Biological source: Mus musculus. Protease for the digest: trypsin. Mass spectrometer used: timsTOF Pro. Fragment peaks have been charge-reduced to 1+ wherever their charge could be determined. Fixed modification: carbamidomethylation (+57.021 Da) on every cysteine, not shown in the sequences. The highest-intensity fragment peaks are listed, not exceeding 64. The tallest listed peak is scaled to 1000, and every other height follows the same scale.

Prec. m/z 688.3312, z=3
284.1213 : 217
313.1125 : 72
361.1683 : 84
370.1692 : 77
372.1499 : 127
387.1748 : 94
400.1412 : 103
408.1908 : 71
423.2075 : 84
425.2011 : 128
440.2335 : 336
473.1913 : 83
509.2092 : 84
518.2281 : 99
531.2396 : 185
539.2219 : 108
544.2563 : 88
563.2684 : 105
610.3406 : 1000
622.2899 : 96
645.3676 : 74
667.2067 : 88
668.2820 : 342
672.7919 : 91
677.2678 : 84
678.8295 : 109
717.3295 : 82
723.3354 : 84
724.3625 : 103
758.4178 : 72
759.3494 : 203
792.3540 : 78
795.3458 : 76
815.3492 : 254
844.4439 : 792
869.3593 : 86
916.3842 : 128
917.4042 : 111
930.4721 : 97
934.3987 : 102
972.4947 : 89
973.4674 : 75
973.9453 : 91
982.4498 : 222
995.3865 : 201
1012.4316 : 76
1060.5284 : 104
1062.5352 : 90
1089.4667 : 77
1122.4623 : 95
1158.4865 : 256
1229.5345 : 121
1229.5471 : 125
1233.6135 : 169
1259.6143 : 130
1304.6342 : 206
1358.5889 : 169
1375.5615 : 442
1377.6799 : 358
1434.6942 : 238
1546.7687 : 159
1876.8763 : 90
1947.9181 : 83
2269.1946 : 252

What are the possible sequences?
VSDSQLEASSSQSFGLGAHR (confidence 99%)

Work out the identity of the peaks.
y6 at 610.3406 | y8 at 844.4439 | y4 at 440.2335 | y19++ at 982.4498 | b3-H2O at 284.1213 | y13 at 1304.6342 | b7 at 759.3494 | y12 at 1233.6135 | y15 at 1546.7687 | b9 at 917.4042 | y19-NH3++ at 973.9453 | y18 at 1876.8763 | y9 at 972.4947 | y4-NH3 at 423.2075 | y14++ at 717.3295 | y19-H2O++ at 973.4674

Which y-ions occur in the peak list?
y4, y6, y8, y9, y12, y13, y14, y15, y18 and y19.

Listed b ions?
b7 and b9.

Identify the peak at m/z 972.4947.
It is y9 at m/z 972.4947: the last 9 residues (QSFGLGAHR), charge 1+.